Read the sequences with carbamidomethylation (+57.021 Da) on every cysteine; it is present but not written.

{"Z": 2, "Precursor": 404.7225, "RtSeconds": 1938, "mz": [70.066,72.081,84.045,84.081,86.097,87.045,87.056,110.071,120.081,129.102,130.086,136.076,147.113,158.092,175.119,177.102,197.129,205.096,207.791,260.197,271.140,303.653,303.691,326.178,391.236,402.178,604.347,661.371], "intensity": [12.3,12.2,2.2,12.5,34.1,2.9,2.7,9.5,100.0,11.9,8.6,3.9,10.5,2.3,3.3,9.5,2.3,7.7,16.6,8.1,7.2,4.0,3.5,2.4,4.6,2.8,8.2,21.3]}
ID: FGNVMLK [confident]
Formula: C37H61N9O9S | Calculated monoisotopic mass: 807.4313 Da | Precursor mass error: -1.0 ppm | Share of listed intensity explained: 80% | Cleavages seen: 5 of 6 | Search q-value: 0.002 | Precursor neutral mass: 807.430 Da
Annotation:
147.11 y1
260.20 y2
391.24 y3
604.35 y5
661.37 y6
205.10 b2
129.10 y1-18
130.09 y1-17
177.10 a2
271.14 int. GNV
402.18 int. GNVM
72.08 imm. V
84.08 imm. K-17
86.10 imm. L/I
87.06 imm. N
120.08 imm. F

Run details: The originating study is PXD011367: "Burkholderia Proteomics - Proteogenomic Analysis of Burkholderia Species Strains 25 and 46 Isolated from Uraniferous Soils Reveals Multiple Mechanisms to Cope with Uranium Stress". Organism of origin: Burkholderia sp. H5.7(2011). Sample conditions: strain: SRS-46; genome: SAMN08567954; material: cells; treatment: uranyl nitrate; dose: 1000 µM uranium; time: 1 day; medium: 4 M medium with 0.04% yeast extract. The digestion used trypsin. The instrument in this experiment was Q Exactive.